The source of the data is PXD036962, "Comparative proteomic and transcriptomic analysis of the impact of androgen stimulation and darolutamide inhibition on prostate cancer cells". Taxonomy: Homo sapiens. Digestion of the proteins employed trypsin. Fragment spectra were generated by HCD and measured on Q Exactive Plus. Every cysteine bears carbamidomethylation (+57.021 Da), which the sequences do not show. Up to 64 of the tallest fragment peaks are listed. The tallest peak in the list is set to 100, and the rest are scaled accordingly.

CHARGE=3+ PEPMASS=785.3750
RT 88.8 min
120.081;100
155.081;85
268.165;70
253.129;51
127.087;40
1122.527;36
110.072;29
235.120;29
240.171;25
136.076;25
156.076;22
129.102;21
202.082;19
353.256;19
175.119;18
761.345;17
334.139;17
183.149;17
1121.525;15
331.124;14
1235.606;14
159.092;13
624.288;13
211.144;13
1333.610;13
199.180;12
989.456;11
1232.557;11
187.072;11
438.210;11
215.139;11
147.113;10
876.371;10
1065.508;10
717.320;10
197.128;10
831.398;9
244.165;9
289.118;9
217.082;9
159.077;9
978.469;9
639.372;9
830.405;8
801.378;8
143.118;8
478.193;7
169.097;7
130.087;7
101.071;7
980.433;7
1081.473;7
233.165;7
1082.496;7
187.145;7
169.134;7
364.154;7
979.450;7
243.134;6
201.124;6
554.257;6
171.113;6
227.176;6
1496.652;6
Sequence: GPLINSEFYTGWLDHWGQPH - 99%
Modified residues: none; Molecular formula: C111H148N28O30; Monoisotopic mass: 2353.0916 Da; Intensity explained: 66%; Backbone bonds with an ion: 12 of 19; Source protein: Beta-galactosidase (GLB1, P16278); Precursor neutral mass: 2353.103 Da; Stretches of unproven order: G1-P2, I4-F8, G11-W12, G17-Q18
Peak assignments:
120.081;100 [immonium F]
155.081;85 [b2]
268.165;70 [b3]
253.129;51 [y2]
127.087;40 [a2]
1122.527;36 [unknown]
110.072;29 [immonium H]
235.120;29 [y2-H2O]
240.171;25 [a3]
136.076;25 [immonium Y]
156.076;22 [y1]
129.102;21 [unknown]
202.082;19 [int. NS]
353.256;19 [unknown]
175.119;18 [unknown]
761.345;17 [y6]
334.139;17 [unknown]
183.149;17 [int. PL-CO]
1121.525;15 [unknown]
331.124;14 [int. NSE]
1235.606;14 [unknown]
159.092;13 [immonium W]
624.288;13 [y5]
211.144;13 [int. PL]
1333.610;13 [y11]
199.180;12 [int. LI-CO]
989.456;11 [y8]
1232.557;11 [y10]
187.072;11 [unknown]
438.210;11 [y4]
215.139;11 [unknown]
147.113;10 [unknown]
876.371;10 [y7]
1065.508;10 [unknown]
717.320;10 [unknown]
197.128;10 [unknown]
831.398;9 [unknown]
244.165;9 [unknown]
289.118;9 [unknown]
217.082;9 [int. SE]
159.077;9 [int. TG]
978.469;9 [unknown]
639.372;9 [unknown]
830.405;8 [unknown]
801.378;8 [unknown]
143.118;8 [unknown]
478.193;7 [int. NSEF]
169.097;7 [unknown]
130.087;7 [unknown]
101.071;7 [immonium Q]
980.433;7 [unknown]
1081.473;7 [unknown]
233.165;7 [unknown]
1082.496;7 [unknown]
187.145;7 [unknown]
169.134;7 [unknown]
364.154;7 [unknown]
979.450;7 [unknown]
243.134;6 [unknown]
201.124;6 [unknown]
554.257;6 [unknown]
171.113;6 [unknown]
227.176;6 [int. LI]
1496.652;6 [y12]